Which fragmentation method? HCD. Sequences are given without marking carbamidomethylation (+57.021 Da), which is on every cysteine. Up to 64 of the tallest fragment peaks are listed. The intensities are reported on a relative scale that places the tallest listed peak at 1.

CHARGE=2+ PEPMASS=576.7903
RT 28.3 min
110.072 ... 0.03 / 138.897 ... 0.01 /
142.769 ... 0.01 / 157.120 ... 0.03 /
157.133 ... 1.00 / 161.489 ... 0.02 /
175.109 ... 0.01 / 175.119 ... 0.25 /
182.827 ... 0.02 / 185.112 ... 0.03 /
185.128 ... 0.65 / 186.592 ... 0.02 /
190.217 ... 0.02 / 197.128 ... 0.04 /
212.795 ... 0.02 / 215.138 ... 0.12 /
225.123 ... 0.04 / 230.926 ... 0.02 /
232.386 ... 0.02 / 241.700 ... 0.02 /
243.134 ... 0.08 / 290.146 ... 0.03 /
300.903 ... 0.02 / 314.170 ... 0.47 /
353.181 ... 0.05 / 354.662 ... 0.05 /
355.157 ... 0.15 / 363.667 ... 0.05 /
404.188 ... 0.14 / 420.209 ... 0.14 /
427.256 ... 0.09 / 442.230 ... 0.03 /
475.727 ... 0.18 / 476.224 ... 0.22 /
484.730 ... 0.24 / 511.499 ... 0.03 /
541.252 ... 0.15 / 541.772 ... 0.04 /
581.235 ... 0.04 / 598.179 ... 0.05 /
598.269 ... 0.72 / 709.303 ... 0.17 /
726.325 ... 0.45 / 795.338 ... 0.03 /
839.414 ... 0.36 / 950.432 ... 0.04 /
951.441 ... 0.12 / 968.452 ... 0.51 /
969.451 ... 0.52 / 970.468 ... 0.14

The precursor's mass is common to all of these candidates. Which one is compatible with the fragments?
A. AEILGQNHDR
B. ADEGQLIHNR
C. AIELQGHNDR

AIELQGHNDR, listed as C. b and y ions with a match: 9 for A, 1 for B and 14 for C.

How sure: confident, 99%
Fragment matches: y(1) at 175.119, y(2) at 290.146, y(3) at 404.188, y(4) at 541.252, y(5) at 598.269, y(6) at 726.325, y(6)²⁺ at 363.667, y(7) at 839.414, y(7)²⁺ at 420.209, y(8) at 968.452, y(8)²⁺ at 484.730, b(2) at 185.128, b(3) at 314.170, b(4) at 427.256, y(6)-NH3 at 709.303, y(6)-H2O²⁺ at 354.662, y(6)-NH3²⁺ at 355.157, y(8)-H2O²⁺ at 475.727, a(2) at 157.133, internal-IE-CO at 215.138, internal-IE-H2O at 225.123, internal-IE at 243.134, H immonium at 110.072, y(8) isotope at 969.451